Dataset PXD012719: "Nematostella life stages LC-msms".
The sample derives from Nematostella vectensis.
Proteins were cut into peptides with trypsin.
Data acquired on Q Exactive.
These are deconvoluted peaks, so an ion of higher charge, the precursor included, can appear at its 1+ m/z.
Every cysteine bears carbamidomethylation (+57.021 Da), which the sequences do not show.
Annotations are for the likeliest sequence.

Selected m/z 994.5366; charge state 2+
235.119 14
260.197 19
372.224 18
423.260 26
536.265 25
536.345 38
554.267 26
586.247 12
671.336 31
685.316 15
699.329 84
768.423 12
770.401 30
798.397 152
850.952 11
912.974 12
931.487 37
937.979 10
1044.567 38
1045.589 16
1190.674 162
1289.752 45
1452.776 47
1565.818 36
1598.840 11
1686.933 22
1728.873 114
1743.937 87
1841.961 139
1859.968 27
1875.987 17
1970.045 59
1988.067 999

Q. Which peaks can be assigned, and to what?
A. {"260.197": "y2 +LK", "423.260": "y3 +Y", "536.345": "y4 +L", "1190.674": "y10", "1289.752": "y11 +V", "1686.933": "y14 +PHY", "1743.937": "y15 +G", "536.265": "b5", "699.329": "b6 +Y", "798.397": "b7 +V", "1565.818": "b14", "1728.873": "b15 +Y", "1841.961": "b16 +L", "912.974": "b16-17^2", "671.336": "a6", "770.401": "a7", "1988.067": "prec", "235.119": "internal-PH"}

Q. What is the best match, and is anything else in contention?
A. IMGPHYVPGKKEDLYLK (firm)

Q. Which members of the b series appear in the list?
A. b5, b6, b7, b14, b15 and b16.

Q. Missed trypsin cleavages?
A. Missed after K10 and K11; count 2.

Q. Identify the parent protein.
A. Tr-type G domain-containing protein (NEMVEDRAFT_v1g162182, A7RSB9), residues 401 to 417.